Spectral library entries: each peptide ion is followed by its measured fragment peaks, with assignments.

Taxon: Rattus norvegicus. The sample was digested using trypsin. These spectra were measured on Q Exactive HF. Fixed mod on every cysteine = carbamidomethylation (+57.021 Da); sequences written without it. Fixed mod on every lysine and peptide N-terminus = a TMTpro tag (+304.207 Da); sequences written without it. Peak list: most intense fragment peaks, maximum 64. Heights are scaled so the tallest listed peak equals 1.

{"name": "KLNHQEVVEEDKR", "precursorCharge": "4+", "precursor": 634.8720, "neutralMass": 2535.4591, "mass": [110.071, 175.119, 230.170, 233.181, 323.225, 447.286, 450.296, 451.323, 452.301, 589.839, 607.421, 722.448, 737.516, 781.439, 786.919, 850.602, 851.493, 897.527, 964.645, 980.537, 1073.709, 1079.607, 1084.586, 1095.103, 1101.703, 1111.658, 1118.733, 1122.603, 1139.649, 1178.674, 1201.679, 1229.762, 1240.699, 1280.667, 1307.718, 1330.814, 1358.805, 1435.773, 1452.755, 1457.875, 1556.942, 1685.984, 1769.943, 1799.960, 1930.057, 2143.174, 2151.183, 2198.170, 2203.197, 2208.206, 2215.195, 2225.230, 2232.268, 2254.230, 2304.291, 2306.304, 2358.300, 2363.322, 2380.344, 2403.328, 2407.344, 2519.442, 2536.473, 3010.750], "rel_int": [0.03, 0.03, 0.04, 0.01, 0.04, 0.01, 0.01, 0.02, 0.02, 0.01, 0.22, 0.01, 0.01, 0.02, 0.02, 0.01, 0.03, 0.01, 0.03, 0.02, 0.02, 0.03, 0.02, 0.02, 0.05, 0.02, 0.01, 0.03, 0.05, 0.02, 0.01, 0.04, 0.03, 0.01, 0.03, 0.01, 0.09, 0.03, 0.02, 0.05, 0.02, 0.01, 0.02, 0.02, 0.08, 0.01, 0.04, 0.06, 0.04, 0.11, 0.21, 0.41, 0.01, 0.07, 0.02, 0.04, 0.07, 0.14, 1.00, 0.01, 0.05, 0.05, 0.53, 0.01], "ion": ["imm(H)", "y1", "", "", "", "", "", "", "", "y7^2", "y2", "y3", "b1", "", "y10^2", "b2", "y4", "", "b3", "y5", "a4", "y6", "", "", "b4", "", "", "", "", "y7", "", "b5", "", "", "y8", "a6", "b6", "y9", "", "b7", "b8", "b9", "", "y12", "b11", "", "", "", "", "", "", "", "", "", "", "", "", "", "", "", "", "", "prec", ""]}
Assignment confidence: 99%

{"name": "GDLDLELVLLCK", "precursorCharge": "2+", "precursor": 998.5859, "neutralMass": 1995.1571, "mass": [110.071, 120.081, 136.076, 138.055, 175.119, 187.071, 204.087, 230.170, 232.177, 233.180, 305.215, 323.225, 362.236, 376.252, 388.289, 418.299, 451.320, 477.263, 590.347, 611.351, 677.417, 683.400, 705.374, 724.435, 773.511, 790.463, 818.458, 837.519, 919.508, 936.587, 947.501, 1003.529, 1028.594, 1032.591, 1042.572, 1049.672, 1060.585, 1083.577, 1115.617, 1131.660, 1133.663, 1141.643, 1159.654, 1178.716, 1272.739, 1291.800, 1311.750, 1385.824, 1406.829, 1427.751, 1519.911, 1545.855, 1621.906, 1691.960, 1720.976, 1744.050, 1764.993, 1768.011, 1821.019, 1836.031, 1840.045, 1880.047, 1978.154, 1996.166], "rel_int": [0.05, 0.06, 0.04, 0.04, 0.02, 0.02, 0.03, 0.14, 0.03, 0.05, 0.11, 0.02, 0.04, 0.02, 0.06, 0.02, 0.23, 0.19, 0.08, 0.32, 0.04, 0.02, 0.44, 0.30, 0.03, 0.02, 0.19, 0.37, 0.05, 0.16, 0.57, 0.03, 0.03, 0.04, 0.02, 0.12, 0.54, 0.02, 0.06, 0.05, 0.02, 0.03, 0.57, 0.08, 0.33, 0.11, 0.06, 0.13, 0.04, 0.02, 0.05, 0.03, 0.04, 0.03, 0.02, 0.05, 0.02, 0.02, 0.02, 0.31, 0.37, 0.03, 0.06, 1.00], "ion": ["", "", "", "", "", "", "", "", "", "", "intact tag", "", "b1", "", "", "", "y1", "b2", "b3", "y2", "", "", "b4", "y3", "", "a5", "b5", "y4", "a6", "y5", "b6", "", "", "a7", "b7-18", "y6", "b7", "", "", "a8", "", "b8-18", "b8", "y7", "b9", "y8", "", "b10", "y9", "", "y10", "b11", "", "", "", "", "", "", "", "", "", "", "", "prec"]}
Assignment confidence: 99%

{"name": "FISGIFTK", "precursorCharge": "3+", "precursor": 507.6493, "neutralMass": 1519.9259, "mass": [110.071, 120.081, 136.076, 143.118, 157.134, 175.087, 214.119, 228.134, 230.170, 233.180, 235.108, 254.150, 257.125, 263.103, 271.177, 299.171, 305.215, 325.187, 328.161, 342.214, 348.257, 370.209, 376.187, 388.288, 396.225, 413.251, 418.299, 424.288, 441.246, 451.320, 452.284, 481.309, 509.345, 538.352, 552.368, 553.371, 555.358, 561.267, 562.352, 565.367, 635.391, 637.421, 648.353, 649.355, 651.437, 653.402, 674.350, 682.429, 692.413, 699.436, 700.440, 708.458, 709.421, 710.424, 711.426, 745.388, 762.441, 763.442, 779.495, 795.513, 796.515, 823.508, 824.510, 850.533], "rel_int": [0.08, 0.55, 0.05, 0.08, 0.03, 0.04, 0.04, 0.04, 0.08, 0.04, 0.56, 0.04, 0.04, 0.30, 0.06, 0.07, 0.11, 0.05, 0.04, 0.05, 0.04, 0.06, 0.08, 0.04, 0.04, 0.05, 0.06, 0.04, 0.05, 0.69, 0.25, 0.03, 0.53, 1.00, 0.11, 0.20, 0.06, 0.08, 0.05, 0.12, 0.06, 0.18, 0.07, 0.28, 0.05, 0.09, 0.06, 0.07, 0.08, 0.03, 0.12, 0.11, 0.09, 0.19, 0.31, 0.08, 0.04, 0.08, 0.08, 0.03, 0.06, 0.05, 0.10, 0.05], "ion": ["", "imm(F)", "", "", "", "", "", "", "", "", "", "", "", "", "", "", "intact tag", "", "", "", "", "", "", "", "", "", "", "a1", "", "y1", "b1", "", "", "", "y2", "", "", "", "", "b2", "", "", "", "", "", "", "", "", "", "y3", "", "", "b4", "", "", "", "", "", "", "", "", "", "", ""]}
Assignment confidence: 99%

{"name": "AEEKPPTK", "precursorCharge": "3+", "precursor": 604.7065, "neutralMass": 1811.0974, "mass": [110.071, 230.170, 232.177, 233.180, 305.215, 323.225, 348.257, 376.252, 388.289, 451.320, 505.294, 562.353, 585.337, 586.337, 589.348, 591.354, 634.336, 649.421, 651.364, 746.474, 905.504, 906.503, 909.514, 911.520, 1018.641, 1023.656, 1038.646, 1066.639, 1102.724, 1163.692, 1178.776, 1275.725, 1307.820, 1347.761, 1350.775, 1361.793, 1379.806, 1385.799, 1419.799, 1427.823, 1436.860, 1473.817, 1479.831, 1483.848, 1489.835, 1491.833, 1495.851, 1497.854, 1499.863, 1501.868, 1507.898, 1530.865, 1545.934, 1549.948, 1579.934, 1582.940, 1633.948, 1637.966, 1651.969, 1655.983, 1680.968, 1685.985, 1706.070, 1812.106], "rel_int": [0.09, 0.13, 0.03, 0.05, 0.11, 0.11, 0.03, 0.06, 0.08, 0.09, 0.05, 0.02, 0.03, 0.08, 0.05, 0.08, 0.09, 0.13, 0.05, 0.71, 0.05, 0.17, 0.10, 0.16, 0.03, 0.04, 0.06, 0.22, 0.07, 0.03, 0.05, 0.03, 0.02, 0.04, 0.04, 0.03, 0.02, 0.02, 0.05, 0.07, 0.03, 0.03, 0.02, 0.04, 0.06, 0.28, 0.03, 0.13, 0.05, 0.30, 0.07, 0.03, 0.11, 0.11, 0.04, 0.08, 0.07, 0.08, 0.59, 1.00, 0.05, 0.02, 0.12, 0.62], "ion": ["", "", "", "", "intact tag", "", "a1", "b1", "", "y1", "b2", "", "", "", "", "", "b3", "y3", "", "y4", "", "", "", "", "", "", "a4", "b4", "", "b5", "y5", "", "y6", "", "", "b7", "", "", "", "", "y7", "", "", "", "", "", "", "", "", "", "", "", "", "", "", "", "", "", "", "", "", "", "", "prec"]}
Assignment confidence: 99%

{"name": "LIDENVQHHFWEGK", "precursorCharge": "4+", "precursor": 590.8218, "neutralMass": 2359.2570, "mass": [110.071, 120.081, 159.092, 170.060, 230.170, 245.077, 247.130, 257.140, 258.099, 266.125, 275.125, 285.134, 305.215, 306.160, 323.225, 386.158, 388.288, 390.304, 404.185, 418.299, 451.320, 503.388, 508.342, 531.383, 619.374, 637.385, 646.410, 747.458, 775.453, 776.456, 823.464, 824.467, 889.496, 890.497, 970.533, 971.537, 989.568, 1100.603, 1108.594, 1117.628, 1226.694, 1237.661, 1245.654, 1254.687, 1337.680, 1346.734, 1356.694, 1363.750, 1374.719, 1383.696, 1391.744, 1472.780, 1482.763, 1493.795, 1510.818, 1521.790, 1538.814, 1587.827, 1602.963, 1612.028, 1617.045, 1725.886, 1772.164, 1831.896], "rel_int": [0.72, 0.36, 0.45, 0.05, 0.09, 0.07, 0.05, 0.08, 0.05, 0.05, 0.13, 0.12, 0.23, 0.04, 0.06, 0.06, 0.05, 0.18, 0.08, 1.00, 0.24, 0.04, 0.97, 0.45, 0.15, 0.64, 0.91, 0.07, 0.15, 0.30, 0.13, 0.30, 0.15, 0.34, 0.07, 0.24, 0.14, 0.07, 0.30, 0.21, 0.05, 0.09, 0.17, 0.28, 0.06, 0.09, 0.17, 0.24, 0.15, 0.07, 0.33, 0.08, 0.05, 0.04, 0.09, 0.05, 0.17, 0.08, 0.06, 0.06, 0.06, 0.05, 0.07, 0.05], "ion": ["imm(H)", "imm(F)", "imm(W)", "", "", "DE internal", "HH-28 internal", "HF-28 internal", "", "QH internal", "HH internal", "HF internal", "intact tag", "", "", "", "", "a1", "", "b1", "y1", "a2", "y2", "b2", "y3-18", "y3", "b3", "a4", "b4", "", "y4", "", "b5", "", "y5", "b6-17", "", "", "", "", "", "", "", "", "", "", "", "", "", "", "", "", "", "", "", "", "", "", "", "", "", "", "", ""]}
Assignment confidence: 99%